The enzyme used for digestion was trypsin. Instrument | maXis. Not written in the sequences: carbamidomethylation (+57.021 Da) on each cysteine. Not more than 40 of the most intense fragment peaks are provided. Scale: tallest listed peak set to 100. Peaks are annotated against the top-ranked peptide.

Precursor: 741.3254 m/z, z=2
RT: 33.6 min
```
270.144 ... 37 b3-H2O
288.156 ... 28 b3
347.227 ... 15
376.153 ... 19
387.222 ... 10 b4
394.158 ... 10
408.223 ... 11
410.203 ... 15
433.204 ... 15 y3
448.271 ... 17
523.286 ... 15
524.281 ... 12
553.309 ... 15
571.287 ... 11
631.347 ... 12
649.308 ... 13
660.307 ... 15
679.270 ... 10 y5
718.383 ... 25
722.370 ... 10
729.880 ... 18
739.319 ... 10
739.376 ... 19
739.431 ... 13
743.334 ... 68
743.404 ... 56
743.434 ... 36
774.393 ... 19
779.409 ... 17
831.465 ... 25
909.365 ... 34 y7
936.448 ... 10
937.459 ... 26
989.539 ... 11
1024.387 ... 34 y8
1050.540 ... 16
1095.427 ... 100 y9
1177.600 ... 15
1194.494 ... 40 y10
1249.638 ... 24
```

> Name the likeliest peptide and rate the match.
SSLVADTEMDEER
Est. probability: 99%

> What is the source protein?
Uncharacterized protein (C24_LOCUS13025, A0A5S9XD64), residues 252 to 264 (shared; other genes: 2).

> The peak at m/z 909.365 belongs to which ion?
m/z 909.365, ion y7, the last 7 residues (TEMDEER), charge 1+.

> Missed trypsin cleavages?
No site was missed.